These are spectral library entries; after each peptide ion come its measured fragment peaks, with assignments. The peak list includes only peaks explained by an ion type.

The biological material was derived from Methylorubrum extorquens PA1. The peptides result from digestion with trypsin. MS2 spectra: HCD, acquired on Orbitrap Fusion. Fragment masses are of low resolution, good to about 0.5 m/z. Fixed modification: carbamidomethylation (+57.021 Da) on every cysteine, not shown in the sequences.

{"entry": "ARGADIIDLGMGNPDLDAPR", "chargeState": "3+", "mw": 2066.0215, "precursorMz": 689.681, "productMz": [175.22, 272.06, 343.21, 458.20, 463.40, 471.17, 571.44, 584.52, 585.59, 684.02, 686.45, 765.42, 766.44, 783.43, 784.42, 812.43, 897.43, 907.47, 954.52, 982.63, 983.67], "i": [11, 18, 31, 18, 15, 11, 30, 41, 11, 34, 25, 28, 15, 100, 54, 39, 23, 15, 20, 59, 17], "label": ["y1", "y2", "y3", "y4", "b9^2", "b5", "y5", "b6", "b6 iso1", "p-18^3", "y6", "y7-18", "y7-18 iso1", "y7", "y7 iso1", "b8", "y8", "b9-18", "y9", "b10", "b10 iso1"]}
Certainty: confident

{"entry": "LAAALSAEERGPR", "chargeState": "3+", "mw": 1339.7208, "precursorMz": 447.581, "productMz": [157.17, 175.07, 185.16, 307.71, 451.44, 485.35, 508.00, 543.22, 578.98, 614.40, 901.47], "i": [21, 3, 18, 11, 11, 5, 26, 12, 100, 33, 3], "label": ["a2 or y1-18", "y1", "b2", "y5^2", "y8^2", "y4", "y9^2", "y10^2", "y11^2", "y5", "y8"]}
Certainty: confident

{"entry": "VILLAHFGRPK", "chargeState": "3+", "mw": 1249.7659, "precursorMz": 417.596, "productMz": [110.21, 120.14, 129.07, 185.13, 213.20, 371.33, 406.66, 457.24, 463.34, 520.08, 576.75, 604.38, 741.43, 812.57, 925.63], "i": [10, 29, 70, 89, 20, 100, 24, 17, 42, 86, 13, 67, 27, 14, 11], "label": ["imm(H)", "imm(F)", "y1-18", "a2", "b2", "y6^2", "y7^2", "y4", "y8^2", "y9^2", "y10^2", "y5", "y6", "y7", "y8"]}
Certainty: confident

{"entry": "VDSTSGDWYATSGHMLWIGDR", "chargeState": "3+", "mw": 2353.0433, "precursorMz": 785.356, "productMz": [159.01, 175.08, 187.10, 215.08, 347.13, 460.15, 514.46, 547.33, 586.40, 646.41, 672.35, 752.62, 753.82, 759.41, 846.91, 890.67, 904.56, 933.42, 967.61, 976.65, 1027.42, 1070.57, 1128.36, 1171.66, 1272.65, 1343.68], "i": [13, 20, 39, 74, 34, 22, 25, 32, 28, 34, 30, 18, 51, 37, 48, 18, 15, 59, 16, 100, 44, 60, 46, 42, 24, 22], "label": ["imm(W)", "y1", "a2", "b2", "y3", "y4", "y8^2", "b6", "y10^2", "y5", "y12^2", "y20^3", "y13^2", "y6", "y14^2", "y7", "y15^2", "y16^2", "y17-18^2", "y17^2", "y8", "y19^2", "y20^2", "y10", "y11", "y12"]}
Certainty: confident

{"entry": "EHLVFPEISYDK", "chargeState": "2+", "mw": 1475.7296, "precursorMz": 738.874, "productMz": [110.26, 120.24, 129.14, 249.11, 267.13, 362.17, 380.25, 461.24, 479.24, 500.08, 851.52, 852.61, 998.58, 999.62, 1097.58, 1098.60, 1210.75, 1211.72], "i": [33, 18, 26, 100, 70, 38, 99, 33, 55, 17, 70, 24, 71, 28, 82, 23, 36, 28], "label": ["imm(H)", "imm(F)", "y1-18", "b2-18", "b2", "b3-18 or b6^2", "b3", "b4-18", "b4", "y8^2", "y7", "y7 iso1", "y8", "y8 iso1", "y9", "y9 iso1", "y10", "y10 iso1"]}
Certainty: confident